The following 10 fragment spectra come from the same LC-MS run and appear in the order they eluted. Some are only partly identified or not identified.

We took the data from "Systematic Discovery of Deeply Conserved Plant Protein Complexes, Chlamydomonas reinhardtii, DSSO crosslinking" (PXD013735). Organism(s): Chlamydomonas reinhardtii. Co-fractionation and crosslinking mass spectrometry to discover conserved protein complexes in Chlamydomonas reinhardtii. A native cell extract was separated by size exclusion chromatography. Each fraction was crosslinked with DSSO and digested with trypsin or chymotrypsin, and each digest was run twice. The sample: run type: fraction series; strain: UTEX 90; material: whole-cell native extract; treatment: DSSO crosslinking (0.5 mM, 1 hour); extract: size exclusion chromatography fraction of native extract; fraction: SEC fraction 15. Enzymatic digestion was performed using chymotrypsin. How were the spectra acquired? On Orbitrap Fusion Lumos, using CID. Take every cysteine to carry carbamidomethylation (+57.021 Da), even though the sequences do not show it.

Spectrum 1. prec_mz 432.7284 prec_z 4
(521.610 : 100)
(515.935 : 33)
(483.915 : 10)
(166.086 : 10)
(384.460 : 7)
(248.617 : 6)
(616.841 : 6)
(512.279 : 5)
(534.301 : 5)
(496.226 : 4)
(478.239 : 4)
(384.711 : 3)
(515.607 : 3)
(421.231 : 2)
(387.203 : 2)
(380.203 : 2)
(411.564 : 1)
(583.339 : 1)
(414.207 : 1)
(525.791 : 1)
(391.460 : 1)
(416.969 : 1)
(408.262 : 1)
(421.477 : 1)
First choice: SHRDPSARKSGVGNIF [60%]
Measured neutral mass: 1726.884 Da
Marked peaks: y1+ = 166.086, b4++ = 248.617, y12+++ = 411.564, b14+++ = 483.915, b4+ = 496.226, b15+++ = 521.610, y12++ = 616.841

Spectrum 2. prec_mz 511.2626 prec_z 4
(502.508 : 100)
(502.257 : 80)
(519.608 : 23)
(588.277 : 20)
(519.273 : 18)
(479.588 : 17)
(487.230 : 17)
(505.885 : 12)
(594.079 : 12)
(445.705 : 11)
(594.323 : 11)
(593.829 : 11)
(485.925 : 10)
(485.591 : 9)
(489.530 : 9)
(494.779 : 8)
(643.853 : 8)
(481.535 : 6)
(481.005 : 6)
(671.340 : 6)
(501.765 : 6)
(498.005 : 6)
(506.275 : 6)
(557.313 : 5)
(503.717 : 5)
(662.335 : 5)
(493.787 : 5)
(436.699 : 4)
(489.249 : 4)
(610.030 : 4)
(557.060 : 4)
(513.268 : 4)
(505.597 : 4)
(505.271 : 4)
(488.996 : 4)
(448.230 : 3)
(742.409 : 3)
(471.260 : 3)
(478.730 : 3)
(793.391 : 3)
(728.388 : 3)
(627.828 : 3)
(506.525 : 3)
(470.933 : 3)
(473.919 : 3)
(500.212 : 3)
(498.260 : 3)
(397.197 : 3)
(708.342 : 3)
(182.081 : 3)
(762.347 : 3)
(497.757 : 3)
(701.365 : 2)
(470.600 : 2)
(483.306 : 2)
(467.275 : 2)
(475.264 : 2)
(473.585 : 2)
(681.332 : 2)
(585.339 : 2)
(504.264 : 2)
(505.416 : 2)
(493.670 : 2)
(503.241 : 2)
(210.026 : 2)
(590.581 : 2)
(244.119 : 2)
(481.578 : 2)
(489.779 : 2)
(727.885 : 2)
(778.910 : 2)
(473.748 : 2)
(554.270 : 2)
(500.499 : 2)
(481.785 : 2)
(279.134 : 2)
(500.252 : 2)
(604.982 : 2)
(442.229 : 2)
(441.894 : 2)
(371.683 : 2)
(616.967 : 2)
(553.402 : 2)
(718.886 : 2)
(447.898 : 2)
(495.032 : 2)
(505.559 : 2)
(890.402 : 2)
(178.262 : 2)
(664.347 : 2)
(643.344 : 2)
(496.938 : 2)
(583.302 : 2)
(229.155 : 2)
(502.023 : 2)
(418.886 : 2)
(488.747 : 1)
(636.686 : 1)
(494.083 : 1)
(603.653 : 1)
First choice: ESGSGAGKKAAPAAASLTPAHY [60%]
Measured neutral mass: 2041.021 Da
Marked peaks: y1+ = 182.081, y4++ = 244.119, b15+++ = 418.886, b16+++ = 447.898, b17+++ = 485.591, b17+++ isotope = 485.925, y4+ = 487.230, b18+++ = 519.273, b18+++ isotope = 519.608, b14-H2O++ = 583.302, y5+ = 588.277, b15++ = 627.828, b16-H2O++ = 662.335, b16++ = 671.340, y6+ = 701.365, b17++ = 727.885, b17++ isotope = 728.388

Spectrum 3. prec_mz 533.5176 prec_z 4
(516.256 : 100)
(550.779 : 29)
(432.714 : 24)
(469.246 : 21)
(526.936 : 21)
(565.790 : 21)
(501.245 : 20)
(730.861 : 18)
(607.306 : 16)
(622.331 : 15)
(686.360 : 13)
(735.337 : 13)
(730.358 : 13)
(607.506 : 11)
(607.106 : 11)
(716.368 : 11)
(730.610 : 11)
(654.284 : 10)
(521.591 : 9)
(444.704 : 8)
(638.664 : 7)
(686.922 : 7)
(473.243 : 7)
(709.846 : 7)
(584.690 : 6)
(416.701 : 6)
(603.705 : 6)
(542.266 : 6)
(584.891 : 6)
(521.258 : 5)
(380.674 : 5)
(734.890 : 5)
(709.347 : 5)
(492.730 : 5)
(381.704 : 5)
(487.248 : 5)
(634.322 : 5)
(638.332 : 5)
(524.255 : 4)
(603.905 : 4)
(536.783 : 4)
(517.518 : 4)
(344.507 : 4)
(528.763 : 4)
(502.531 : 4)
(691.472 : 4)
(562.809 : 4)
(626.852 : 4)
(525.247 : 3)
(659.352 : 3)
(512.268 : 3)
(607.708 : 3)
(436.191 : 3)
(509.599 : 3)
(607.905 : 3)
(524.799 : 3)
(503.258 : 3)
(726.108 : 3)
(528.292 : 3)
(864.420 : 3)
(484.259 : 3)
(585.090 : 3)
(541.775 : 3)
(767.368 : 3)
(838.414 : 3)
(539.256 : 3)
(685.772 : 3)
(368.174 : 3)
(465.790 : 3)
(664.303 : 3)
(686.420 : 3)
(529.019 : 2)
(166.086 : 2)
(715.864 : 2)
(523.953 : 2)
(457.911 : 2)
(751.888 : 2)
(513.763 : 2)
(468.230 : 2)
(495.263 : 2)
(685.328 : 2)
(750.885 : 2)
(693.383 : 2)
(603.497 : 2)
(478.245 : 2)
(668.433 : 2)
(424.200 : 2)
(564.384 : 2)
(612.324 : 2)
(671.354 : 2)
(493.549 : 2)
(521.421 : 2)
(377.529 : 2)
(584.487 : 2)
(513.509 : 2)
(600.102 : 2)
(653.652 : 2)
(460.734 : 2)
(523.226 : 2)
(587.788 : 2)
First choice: AM[Oxidation]RQQEQLVPGDNGRM[Oxidation]RL [90%]
Theoretical neutral mass: 2130.0422 Da | Mass error: -0.4 ppm | Explained intensity: 40% | Taxon: Chlamydomonas reinhardtii | Measured neutral mass: 2130.041 Da
Marked peaks: y9+++ = 344.507, y10+++ = 377.529, b6++ = 380.674, y6++ = 381.704, b7-NH3++ = 436.191, b7++ = 444.704, y12+++ = 457.911, y9-CH4SO++ = 484.259, b8-NH3++ = 492.730, b8++ = 501.245, y9++ = 516.256, prec-CH4SO++++ = 517.518, prec-H2O++++ = 529.019, b9-H2O++ = 541.775, b9-NH3++ = 542.266, b9++ = 550.779, y10++ = 565.790, y11++ = 622.331, y16+++ = 638.332, y16+++ isotope = 638.664, b12++ = 685.328, y12++ = 686.360, y13++ = 750.885

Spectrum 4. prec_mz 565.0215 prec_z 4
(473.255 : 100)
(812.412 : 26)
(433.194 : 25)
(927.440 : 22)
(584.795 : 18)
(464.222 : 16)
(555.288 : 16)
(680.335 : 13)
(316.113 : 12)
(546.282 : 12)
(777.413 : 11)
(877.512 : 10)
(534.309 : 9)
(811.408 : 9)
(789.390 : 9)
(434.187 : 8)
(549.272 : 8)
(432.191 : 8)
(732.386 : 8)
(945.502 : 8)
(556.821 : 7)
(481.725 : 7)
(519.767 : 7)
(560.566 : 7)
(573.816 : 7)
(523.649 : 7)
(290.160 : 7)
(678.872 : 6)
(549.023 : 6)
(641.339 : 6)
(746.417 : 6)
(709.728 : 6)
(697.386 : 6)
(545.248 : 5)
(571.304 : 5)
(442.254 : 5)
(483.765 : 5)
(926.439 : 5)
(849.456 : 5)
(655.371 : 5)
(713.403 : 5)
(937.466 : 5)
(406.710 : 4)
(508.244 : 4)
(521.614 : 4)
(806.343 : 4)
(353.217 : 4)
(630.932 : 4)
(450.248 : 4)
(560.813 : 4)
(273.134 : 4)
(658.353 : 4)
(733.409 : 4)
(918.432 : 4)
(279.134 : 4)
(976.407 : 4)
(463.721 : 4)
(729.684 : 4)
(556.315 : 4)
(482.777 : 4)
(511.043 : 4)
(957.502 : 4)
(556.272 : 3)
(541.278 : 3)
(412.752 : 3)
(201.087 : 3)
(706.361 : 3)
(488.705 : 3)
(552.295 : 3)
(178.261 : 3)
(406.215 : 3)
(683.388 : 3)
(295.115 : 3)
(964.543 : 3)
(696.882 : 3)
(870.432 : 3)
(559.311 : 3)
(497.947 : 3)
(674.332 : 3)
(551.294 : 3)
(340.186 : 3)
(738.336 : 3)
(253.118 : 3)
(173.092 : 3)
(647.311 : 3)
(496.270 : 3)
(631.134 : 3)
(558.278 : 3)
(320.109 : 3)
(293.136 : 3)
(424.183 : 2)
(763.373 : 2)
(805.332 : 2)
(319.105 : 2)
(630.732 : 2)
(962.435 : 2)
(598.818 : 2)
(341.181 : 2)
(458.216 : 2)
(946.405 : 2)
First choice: AM[Oxidation]VREEDELSDGSKTAVEKF [90%]
Theoretical neutral mass: 2256.0580 Da | Mass error: -0.5 ppm | Explained intensity: 12% | Taxon: Chlamydomonas reinhardtii | Measured neutral mass: 2256.057 Da
Marked peaks: b7++ = 424.183, y9++ = 483.765, b8++ = 488.705, y10++ = 541.278, b9++ = 545.248, prec-CH4SO++++ = 549.023, prec-CH4SO++++ isotope = 549.272, y11++ = 584.795, y12++ = 641.339, y17+++ = 647.311, y18+++ = 680.335, y14++ = 763.373, b8+ = 976.407

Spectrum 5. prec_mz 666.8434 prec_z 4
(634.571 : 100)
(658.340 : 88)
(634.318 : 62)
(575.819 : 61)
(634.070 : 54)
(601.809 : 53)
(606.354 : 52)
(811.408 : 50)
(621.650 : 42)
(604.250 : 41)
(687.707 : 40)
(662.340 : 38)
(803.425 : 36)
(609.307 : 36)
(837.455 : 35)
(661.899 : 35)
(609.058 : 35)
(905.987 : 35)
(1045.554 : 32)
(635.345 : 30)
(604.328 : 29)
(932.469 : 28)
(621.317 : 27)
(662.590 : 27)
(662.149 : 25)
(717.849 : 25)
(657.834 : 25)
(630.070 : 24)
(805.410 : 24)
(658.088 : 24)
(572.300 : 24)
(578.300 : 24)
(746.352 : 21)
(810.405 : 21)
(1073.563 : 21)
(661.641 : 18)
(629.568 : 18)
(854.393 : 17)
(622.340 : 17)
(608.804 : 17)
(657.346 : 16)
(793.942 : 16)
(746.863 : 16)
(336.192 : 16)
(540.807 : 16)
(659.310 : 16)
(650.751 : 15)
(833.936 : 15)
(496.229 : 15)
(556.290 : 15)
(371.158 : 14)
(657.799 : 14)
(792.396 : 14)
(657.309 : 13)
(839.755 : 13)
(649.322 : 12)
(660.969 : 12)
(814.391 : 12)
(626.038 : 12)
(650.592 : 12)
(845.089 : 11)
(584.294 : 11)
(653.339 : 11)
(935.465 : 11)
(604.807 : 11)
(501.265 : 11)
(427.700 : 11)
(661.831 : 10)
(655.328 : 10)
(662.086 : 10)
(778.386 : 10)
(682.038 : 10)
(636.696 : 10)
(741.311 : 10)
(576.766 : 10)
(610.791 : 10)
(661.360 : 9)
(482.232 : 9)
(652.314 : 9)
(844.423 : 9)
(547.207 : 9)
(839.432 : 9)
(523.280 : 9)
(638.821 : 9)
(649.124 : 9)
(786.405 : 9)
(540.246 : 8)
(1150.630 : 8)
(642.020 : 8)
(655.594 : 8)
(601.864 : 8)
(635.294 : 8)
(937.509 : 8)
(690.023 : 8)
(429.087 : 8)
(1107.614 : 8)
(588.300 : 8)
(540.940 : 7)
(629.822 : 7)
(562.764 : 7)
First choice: RMSGGDHLHSGTVVGKLEGEREVTL [99%]
Theoretical neutral mass: 2663.3449 Da | Mass error: -0.2 ppm | Explained intensity: 34% | Taxon: Chlamydomonas reinhardtii | Measured neutral mass: 2663.344 Da
Marked peaks: b7++ = 371.158, b8++ = 427.700, b9++ = 496.229, y9++ = 523.280, b17+++ = 578.300, b6+ = 604.250, y17+++ = 604.328, b18+++ = 621.317, b18+++ isotope = 621.650, y18+++ = 642.020, b13-H2O++ = 659.310, prec-H2O++++ = 662.340, prec-NH3++++ = 662.590, y19+++ = 687.707, b14++ = 717.849, b7+ = 741.311, b15++ = 746.352, b22+++ = 778.386, y7-NH3+ = 786.405, y15++ = 793.942, y7+ = 803.425, b16++ = 810.405, b23+++ = 811.408, y16++ = 837.455, b24+++ = 845.089, b8+ = 854.393, y17++ = 905.987, y8+ = 932.469, y9+ = 1045.554

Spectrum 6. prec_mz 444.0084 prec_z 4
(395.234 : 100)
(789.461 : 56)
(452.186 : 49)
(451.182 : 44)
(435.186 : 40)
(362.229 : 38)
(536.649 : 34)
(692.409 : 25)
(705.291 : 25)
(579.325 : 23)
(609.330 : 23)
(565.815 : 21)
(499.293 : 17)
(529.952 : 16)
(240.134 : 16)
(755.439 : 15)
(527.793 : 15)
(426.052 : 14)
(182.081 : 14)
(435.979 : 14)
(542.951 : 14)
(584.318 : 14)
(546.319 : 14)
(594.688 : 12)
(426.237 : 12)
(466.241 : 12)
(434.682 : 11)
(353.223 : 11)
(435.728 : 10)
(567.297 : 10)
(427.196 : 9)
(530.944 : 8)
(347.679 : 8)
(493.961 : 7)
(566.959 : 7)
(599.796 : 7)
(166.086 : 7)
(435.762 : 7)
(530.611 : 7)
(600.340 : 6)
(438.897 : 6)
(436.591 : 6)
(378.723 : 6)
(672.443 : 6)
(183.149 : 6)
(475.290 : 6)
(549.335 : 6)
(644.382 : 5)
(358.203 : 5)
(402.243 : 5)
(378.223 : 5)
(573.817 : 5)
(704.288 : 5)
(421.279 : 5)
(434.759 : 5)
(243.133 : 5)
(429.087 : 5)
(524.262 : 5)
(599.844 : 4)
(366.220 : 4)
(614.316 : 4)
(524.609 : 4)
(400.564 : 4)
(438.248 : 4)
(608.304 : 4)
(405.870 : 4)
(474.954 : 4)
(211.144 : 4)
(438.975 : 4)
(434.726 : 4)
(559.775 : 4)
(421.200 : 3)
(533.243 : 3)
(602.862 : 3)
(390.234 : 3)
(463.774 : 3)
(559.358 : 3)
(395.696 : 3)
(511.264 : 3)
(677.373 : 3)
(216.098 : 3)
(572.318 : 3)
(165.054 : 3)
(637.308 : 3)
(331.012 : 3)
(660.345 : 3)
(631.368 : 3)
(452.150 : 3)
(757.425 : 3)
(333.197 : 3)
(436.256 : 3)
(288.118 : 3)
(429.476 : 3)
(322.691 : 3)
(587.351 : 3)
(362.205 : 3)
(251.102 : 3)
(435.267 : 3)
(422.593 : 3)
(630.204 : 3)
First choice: KLARTVADAAVARVGQF [90%]
Theoretical neutral mass: 1772.0057 Da | Mass error: -0.7 ppm | Explained intensity: 13% | Taxon: Chlamydomonas reinhardtii | Measured neutral mass: 1772.004 Da
Marked peaks: y1+ = 166.086, b10+++ = 333.197, b7-NH3++ = 362.229, b11+++ = 366.220, b9++ = 463.774, b14+++ = 474.954, b14+++ isotope = 475.290, b15+++ = 493.961, b10++ = 499.293, b16+++ = 536.649, y6-NH3+ = 660.345, y6+ = 677.373

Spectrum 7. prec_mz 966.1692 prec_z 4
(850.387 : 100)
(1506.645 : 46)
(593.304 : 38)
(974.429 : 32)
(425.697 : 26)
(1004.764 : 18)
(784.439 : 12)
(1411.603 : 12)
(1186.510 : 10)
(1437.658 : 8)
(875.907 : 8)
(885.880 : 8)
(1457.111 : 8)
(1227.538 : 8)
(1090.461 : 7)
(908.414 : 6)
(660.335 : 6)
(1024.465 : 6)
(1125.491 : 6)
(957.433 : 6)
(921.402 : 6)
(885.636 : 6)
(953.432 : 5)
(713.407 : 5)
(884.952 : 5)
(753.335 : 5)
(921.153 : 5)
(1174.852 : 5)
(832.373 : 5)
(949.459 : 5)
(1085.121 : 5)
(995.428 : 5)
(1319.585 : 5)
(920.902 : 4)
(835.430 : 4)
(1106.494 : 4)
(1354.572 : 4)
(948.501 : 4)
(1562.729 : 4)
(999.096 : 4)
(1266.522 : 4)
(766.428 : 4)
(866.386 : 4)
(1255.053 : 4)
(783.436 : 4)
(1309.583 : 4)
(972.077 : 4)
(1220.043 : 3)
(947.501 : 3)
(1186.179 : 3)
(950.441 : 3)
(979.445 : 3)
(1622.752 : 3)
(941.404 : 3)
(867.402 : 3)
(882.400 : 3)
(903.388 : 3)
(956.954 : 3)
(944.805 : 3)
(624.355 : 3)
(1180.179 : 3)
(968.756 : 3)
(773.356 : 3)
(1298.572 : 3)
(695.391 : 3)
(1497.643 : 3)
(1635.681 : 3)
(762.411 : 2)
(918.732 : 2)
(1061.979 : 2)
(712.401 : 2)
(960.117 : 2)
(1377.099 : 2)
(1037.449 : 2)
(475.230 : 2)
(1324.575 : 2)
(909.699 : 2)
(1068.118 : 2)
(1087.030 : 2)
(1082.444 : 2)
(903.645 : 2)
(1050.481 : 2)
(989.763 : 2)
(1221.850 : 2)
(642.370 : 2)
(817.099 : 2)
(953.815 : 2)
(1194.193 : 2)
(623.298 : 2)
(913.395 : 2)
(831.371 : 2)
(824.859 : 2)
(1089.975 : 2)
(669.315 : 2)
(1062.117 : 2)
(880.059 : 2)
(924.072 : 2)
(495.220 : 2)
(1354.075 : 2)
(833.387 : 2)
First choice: AYAPGTVGGCTACPDGLTSREGATSAEDCVPCPRGTY [90%]
Theoretical neutral mass: 3860.6499 Da | Mass error: -0.6 ppm | Explained intensity: 49% | Taxon: Chlamydomonas reinhardtii | Measured neutral mass: 3860.648 Da
Marked peaks: y7++ = 425.697, y8++ = 475.230, y5+ = 593.304, b7+ = 660.335, int PCPRGT = 669.315, y6+ = 753.335, y7-H2O+ = 832.373, y7+ = 850.387, y8+ = 949.459, y30+++ = 1068.118, b22++ = 1089.975, b12+ = 1106.494, b23++ = 1125.491, b34+++ = 1174.852, y34+++ = 1186.179, y34+++ isotope = 1186.510, b36+++ = 1227.538, b26++ = 1255.053, b13+ = 1266.522, y24++ = 1298.572, b27++ = 1319.585, b28++ = 1377.099, b29++ = 1457.111, b30-H2O++ = 1497.643, b30++ = 1506.645

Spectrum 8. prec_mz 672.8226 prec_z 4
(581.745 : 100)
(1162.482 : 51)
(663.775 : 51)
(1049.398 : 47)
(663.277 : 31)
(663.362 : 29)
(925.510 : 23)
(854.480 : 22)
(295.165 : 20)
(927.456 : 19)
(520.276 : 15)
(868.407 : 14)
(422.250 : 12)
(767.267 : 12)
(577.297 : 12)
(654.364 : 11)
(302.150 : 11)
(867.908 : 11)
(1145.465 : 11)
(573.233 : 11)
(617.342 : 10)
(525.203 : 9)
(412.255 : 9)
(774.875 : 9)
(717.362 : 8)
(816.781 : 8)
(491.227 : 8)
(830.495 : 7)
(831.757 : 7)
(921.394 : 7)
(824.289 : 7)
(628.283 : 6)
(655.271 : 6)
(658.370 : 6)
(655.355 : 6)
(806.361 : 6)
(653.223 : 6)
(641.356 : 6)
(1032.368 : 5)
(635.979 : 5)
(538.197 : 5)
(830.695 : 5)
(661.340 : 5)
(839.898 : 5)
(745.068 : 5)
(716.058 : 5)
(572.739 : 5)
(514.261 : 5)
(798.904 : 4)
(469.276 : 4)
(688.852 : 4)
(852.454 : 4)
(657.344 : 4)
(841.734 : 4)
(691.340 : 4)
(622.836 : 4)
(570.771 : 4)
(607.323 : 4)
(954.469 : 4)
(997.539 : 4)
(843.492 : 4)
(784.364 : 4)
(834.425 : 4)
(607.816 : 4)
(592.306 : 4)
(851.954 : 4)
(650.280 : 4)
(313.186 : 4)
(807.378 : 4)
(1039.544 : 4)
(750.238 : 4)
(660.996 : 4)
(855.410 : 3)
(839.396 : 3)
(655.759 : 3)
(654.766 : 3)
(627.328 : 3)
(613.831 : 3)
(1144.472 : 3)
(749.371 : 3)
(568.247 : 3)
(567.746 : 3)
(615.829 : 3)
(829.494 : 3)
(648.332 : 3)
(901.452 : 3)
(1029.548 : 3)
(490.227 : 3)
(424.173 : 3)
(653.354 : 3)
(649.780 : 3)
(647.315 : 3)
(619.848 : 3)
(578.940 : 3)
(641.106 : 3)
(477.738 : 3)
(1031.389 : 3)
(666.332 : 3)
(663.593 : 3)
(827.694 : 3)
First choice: VMTHDSIGLGEDGPTHQPIEHLASF [90%]
Theoretical neutral mass: 2687.2650 Da | Mass error: -1.4 ppm | Explained intensity: 10% | Taxon: Chlamydomonas reinhardtii | Measured neutral mass: 2687.261 Da
Marked peaks: b9++ = 477.738, b11++ = 570.771, y16+++ = 578.940, b12++ = 628.283, y12++ = 688.852, y13++ = 717.362, y14++ = 774.875, b7+ = 784.364, y15++ = 839.396, y15++ isotope = 839.898, b24+++ = 841.734, y16++ = 867.908, y16++ isotope = 868.407, b9+ = 954.469

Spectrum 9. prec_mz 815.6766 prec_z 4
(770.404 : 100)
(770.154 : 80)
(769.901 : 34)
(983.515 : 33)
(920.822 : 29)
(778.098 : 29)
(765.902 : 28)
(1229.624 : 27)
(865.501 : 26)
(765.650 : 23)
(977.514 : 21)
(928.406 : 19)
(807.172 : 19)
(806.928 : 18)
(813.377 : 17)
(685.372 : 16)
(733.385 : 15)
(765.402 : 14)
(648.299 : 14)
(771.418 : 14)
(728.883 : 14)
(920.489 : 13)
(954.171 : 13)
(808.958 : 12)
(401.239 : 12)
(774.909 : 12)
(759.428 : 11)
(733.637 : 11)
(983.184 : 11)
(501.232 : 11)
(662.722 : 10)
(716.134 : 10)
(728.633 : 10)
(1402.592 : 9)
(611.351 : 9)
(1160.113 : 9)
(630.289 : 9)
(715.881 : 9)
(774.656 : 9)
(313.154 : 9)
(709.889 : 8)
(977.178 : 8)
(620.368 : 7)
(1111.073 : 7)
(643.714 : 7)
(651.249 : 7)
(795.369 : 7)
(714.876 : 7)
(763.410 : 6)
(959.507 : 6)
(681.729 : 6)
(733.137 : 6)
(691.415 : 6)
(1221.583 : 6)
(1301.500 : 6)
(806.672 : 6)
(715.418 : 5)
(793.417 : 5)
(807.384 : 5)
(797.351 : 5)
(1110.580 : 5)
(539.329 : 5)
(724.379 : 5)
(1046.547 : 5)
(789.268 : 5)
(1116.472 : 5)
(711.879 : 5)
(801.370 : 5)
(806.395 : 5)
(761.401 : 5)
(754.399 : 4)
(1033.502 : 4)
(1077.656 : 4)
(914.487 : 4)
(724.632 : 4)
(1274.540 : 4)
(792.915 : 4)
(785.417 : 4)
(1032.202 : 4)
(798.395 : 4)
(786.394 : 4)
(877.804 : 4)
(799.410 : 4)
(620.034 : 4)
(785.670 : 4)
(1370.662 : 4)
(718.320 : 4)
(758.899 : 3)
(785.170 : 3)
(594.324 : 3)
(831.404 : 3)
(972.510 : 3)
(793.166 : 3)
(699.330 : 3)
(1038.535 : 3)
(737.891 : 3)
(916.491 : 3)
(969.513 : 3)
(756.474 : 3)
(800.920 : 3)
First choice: KVGAPARVGAVAPEDVVIKAGGTGMDPSQTSFF [99%]
Theoretical neutral mass: 3258.6707 Da | Mass error: +2.0 ppm | Explained intensity: 31% | Taxon: Chlamydomonas reinhardtii | Measured neutral mass: 3258.677 Da
Marked peaks: y2+ = 313.154, y4+ = 501.232, b12++ = 539.329, b19+++ = 620.034, b19+++ isotope = 620.368, b20+++ = 643.714, int PSQTSF = 648.299, b21+++ = 662.722, b22+++ = 681.729, b15++ = 709.889, b23+++ = 715.418, b16++ = 759.428, b25+++ = 778.098, y7-H2O+ = 795.369, b17++ = 808.958, y7+ = 813.377, b18++ = 865.501, b28+++ = 877.804, b29+++ = 920.489, b29+++ isotope = 920.822, y8+ = 928.406, b30+++ = 954.171, b31+++ = 983.184, b31+++ isotope = 983.515, b32+++ = 1032.202, b12+ = 1077.656, y10+ = 1116.472, y12+ = 1274.540, y14+ = 1402.592

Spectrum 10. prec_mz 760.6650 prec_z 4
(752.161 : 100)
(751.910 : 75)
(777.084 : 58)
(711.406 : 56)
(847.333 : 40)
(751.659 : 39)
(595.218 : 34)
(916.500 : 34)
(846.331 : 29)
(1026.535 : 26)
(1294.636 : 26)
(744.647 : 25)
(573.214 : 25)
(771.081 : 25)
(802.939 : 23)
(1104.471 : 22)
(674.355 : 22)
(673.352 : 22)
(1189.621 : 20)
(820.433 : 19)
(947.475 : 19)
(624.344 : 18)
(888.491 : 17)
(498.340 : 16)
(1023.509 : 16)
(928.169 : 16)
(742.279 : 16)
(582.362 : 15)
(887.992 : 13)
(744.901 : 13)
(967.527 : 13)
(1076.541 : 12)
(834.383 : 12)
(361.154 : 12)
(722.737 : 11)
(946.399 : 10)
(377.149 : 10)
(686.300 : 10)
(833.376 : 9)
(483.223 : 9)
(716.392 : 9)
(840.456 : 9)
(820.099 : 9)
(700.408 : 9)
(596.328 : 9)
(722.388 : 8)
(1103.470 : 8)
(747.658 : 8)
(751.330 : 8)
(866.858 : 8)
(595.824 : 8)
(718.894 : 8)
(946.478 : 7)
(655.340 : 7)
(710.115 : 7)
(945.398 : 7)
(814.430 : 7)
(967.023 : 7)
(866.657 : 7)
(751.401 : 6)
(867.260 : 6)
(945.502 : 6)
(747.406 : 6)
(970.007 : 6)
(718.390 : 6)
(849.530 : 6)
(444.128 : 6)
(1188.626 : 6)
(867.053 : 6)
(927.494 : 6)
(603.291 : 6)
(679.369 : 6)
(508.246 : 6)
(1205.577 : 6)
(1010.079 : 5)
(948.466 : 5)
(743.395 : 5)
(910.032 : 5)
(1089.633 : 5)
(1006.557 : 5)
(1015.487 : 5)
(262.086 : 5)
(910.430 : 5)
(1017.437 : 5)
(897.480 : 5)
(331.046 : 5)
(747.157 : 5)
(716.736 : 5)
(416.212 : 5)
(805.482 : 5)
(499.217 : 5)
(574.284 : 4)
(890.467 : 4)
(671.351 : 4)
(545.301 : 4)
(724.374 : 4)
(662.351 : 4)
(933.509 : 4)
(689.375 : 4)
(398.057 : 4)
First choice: LQLQVEPPTTTGGIPATIEAVEKRKAEY [90%]
Theoretical neutral mass: 3038.6288 Da | Mass error: +0.7 ppm | Explained intensity: 21% | Taxon: Chlamydomonas reinhardtii | Measured neutral mass: 3038.631 Da
Marked peaks: b5+ = 582.362, b6+ = 711.406, y12++ = 718.894, y22+++ = 777.084, y14++ = 802.939, y23+++ = 820.099, y23+++ isotope = 820.433, y16++ = 887.992, b8-NH3+ = 888.491, y17++ = 916.500, y26+++ = 933.509, y18++ = 967.023, y18++ isotope = 967.527, b9+ = 1006.557